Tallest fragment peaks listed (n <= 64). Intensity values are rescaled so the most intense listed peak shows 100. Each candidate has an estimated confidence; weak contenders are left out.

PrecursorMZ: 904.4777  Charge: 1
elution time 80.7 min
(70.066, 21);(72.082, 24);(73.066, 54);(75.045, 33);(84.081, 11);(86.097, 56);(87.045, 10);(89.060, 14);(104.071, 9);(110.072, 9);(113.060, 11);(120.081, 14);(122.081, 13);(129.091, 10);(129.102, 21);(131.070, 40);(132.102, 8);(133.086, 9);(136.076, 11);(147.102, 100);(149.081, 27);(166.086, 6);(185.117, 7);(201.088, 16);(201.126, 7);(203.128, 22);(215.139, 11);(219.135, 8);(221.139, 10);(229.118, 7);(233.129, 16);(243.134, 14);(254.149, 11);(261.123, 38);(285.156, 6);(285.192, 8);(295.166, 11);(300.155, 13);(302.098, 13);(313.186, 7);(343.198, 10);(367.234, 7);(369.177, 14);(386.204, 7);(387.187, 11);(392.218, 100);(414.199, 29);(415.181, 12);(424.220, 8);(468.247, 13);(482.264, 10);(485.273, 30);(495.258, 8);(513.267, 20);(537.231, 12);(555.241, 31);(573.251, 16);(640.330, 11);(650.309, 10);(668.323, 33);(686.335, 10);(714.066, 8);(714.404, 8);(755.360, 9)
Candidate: AEVGGVPYL - 99%
Modified residues: none | Molecular formula: C42H65N9O13 | Theoretical neutral mass: 903.4702 Da | Explained intensity: 32% | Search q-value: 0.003 | Source protein: Ester hydrolase C11orf54 (C11orf54, Q9H0W9) | Location: 60-68 | Organism: Homo sapiens | Order taken from the database: A1-E2
Fragment matches:
(70.066, 21) imm. P;(72.082, 24) imm. V;(73.066, 54) ?;(75.045, 33) ?;(84.081, 11) ?;(86.097, 56) imm. L/I;(87.045, 10) ?;(89.060, 14) ?;(104.071, 9) ?;(110.072, 9) ?;(113.060, 11) ?;(120.081, 14) ?;(122.081, 13) ?;(129.091, 10) ?;(129.102, 21) ?;(131.070, 40) ?;(132.102, 8) y1;(133.086, 9) ?;(136.076, 11) imm. Y;(147.102, 100) ?;(149.081, 27) ?;(166.086, 6) ?;(185.117, 7) ?;(201.088, 16) b2;(201.126, 7) ?;(203.128, 22) ?;(215.139, 11) ?;(219.135, 8) ?;(221.139, 10) ?;(229.118, 7) ?;(233.129, 16) ?;(243.134, 14) ?;(254.149, 11) internal GVP;(261.123, 38) ?;(285.156, 6) ?;(285.192, 8) ?;(295.166, 11) y2;(300.155, 13) b3;(302.098, 13) ?;(313.186, 7) internal VGGV;(343.198, 10) ?;(367.234, 7) ?;(369.177, 14) ?;(386.204, 7) a5;(387.187, 11) ?;(392.218, 100) y3;(414.199, 29) b5;(415.181, 12) ?;(424.220, 8) ?;(468.247, 13) ?;(482.264, 10) ?;(485.273, 30) a6;(495.258, 8) b6-H2O;(513.267, 20) b6;(537.231, 12) ?;(555.241, 31) ?;(573.251, 16) ?;(640.330, 11) ?;(650.309, 10) ?;(668.323, 33) ?;(686.335, 10) ?;(714.066, 8) ?;(714.404, 8) ?;(755.360, 9) ?

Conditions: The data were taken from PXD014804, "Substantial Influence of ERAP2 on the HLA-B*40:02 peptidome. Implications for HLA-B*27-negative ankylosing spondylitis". The biological material was derived from Homo sapiens. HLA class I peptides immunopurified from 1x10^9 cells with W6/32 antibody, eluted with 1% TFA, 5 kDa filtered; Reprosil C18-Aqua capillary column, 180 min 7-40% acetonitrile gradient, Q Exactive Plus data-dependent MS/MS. The sample: strain: HMy2.C1R transfected with HLA-B*40:02; material: B lymphoblastoid cells; extract: HLA class I-bound peptides (W6/32 immunoaffinity, acid elution). No protease step here; the peptides were measured undigested. How were the ions fragmented? By HCD.